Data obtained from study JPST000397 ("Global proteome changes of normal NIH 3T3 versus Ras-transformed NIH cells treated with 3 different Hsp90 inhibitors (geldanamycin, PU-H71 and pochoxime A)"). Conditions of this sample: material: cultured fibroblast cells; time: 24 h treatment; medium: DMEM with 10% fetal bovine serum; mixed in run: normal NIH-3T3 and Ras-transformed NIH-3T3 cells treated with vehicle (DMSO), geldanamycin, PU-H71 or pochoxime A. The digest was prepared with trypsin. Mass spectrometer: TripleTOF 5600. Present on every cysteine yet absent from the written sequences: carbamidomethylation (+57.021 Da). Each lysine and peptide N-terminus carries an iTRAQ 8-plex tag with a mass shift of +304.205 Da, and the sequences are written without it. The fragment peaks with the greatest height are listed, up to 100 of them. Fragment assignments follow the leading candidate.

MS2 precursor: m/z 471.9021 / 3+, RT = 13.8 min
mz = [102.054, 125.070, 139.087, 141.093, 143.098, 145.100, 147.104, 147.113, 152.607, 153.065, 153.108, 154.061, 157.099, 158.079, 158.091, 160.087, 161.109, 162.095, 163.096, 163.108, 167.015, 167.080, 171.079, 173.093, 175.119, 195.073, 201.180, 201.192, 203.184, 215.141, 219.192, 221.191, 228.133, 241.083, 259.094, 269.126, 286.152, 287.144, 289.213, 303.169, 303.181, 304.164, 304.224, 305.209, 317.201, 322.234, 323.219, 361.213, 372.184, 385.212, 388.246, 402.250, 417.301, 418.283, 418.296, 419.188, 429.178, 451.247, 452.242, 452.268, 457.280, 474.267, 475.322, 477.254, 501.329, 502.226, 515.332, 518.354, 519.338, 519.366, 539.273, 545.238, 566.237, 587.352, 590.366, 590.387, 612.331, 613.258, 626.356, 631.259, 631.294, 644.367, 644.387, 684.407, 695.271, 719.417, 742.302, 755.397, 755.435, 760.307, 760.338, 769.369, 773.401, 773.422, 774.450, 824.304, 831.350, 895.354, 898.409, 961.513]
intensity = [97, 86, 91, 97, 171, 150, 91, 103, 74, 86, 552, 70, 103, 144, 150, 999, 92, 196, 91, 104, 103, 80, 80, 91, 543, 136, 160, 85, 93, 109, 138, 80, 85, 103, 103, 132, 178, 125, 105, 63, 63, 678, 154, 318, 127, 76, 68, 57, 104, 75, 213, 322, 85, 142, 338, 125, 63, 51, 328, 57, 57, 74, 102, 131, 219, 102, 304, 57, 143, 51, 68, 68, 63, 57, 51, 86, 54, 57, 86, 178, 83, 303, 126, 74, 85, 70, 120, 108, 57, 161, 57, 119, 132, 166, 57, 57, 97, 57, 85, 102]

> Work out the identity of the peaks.
y1	175.119
y2	304.164
y3	419.188
y5	695.271
y6	824.304
y7	895.354
b1	418.296
b2	519.338
b3	590.387
b4	719.417
y1-17	158.091
y2-18	286.152
y4-64	502.226
y6-64	760.307
y7-64	831.350
b2-18	501.329
immonium E	102.054

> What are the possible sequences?
1. LTAEEM[+15.9949]DER: probable, 90%